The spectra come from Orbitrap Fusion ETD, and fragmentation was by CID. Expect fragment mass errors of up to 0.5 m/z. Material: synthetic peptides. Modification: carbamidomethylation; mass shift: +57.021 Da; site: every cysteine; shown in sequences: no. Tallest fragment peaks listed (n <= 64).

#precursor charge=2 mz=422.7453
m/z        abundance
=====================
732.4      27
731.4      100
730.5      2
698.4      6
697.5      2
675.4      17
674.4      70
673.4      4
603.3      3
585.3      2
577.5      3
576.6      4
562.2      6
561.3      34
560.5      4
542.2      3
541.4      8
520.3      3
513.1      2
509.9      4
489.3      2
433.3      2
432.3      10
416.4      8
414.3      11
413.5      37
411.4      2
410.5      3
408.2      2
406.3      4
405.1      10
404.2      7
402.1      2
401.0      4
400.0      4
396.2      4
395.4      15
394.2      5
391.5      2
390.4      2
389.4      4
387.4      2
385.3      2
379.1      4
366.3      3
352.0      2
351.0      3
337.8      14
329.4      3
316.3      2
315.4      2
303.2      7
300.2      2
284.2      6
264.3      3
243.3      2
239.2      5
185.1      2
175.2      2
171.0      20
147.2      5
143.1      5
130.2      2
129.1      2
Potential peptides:
1) IGLEEGVK	99%
Chemical formula: C37H65N9O13 | Precursor mass error: +6.9 ppm | Neutral mass: 843.476 Da | Specificity: one end was not made by the enzyme
Ions assigned:
y1 147.2
y3 303.2
y4 432.3
y5 561.3
y6 674.4
y6(2+) 337.8
y7 731.4
b2 171.0
b3 284.2
b7 698.4
y1-H2O 129.1
b4-H2O 395.4
a2 143.1
prec-H2O(2+) 413.5
b4-H2O iso1 396.2
y4 iso1 433.3
y5 iso1 562.2
y6 iso1 675.4
y7 iso1 732.4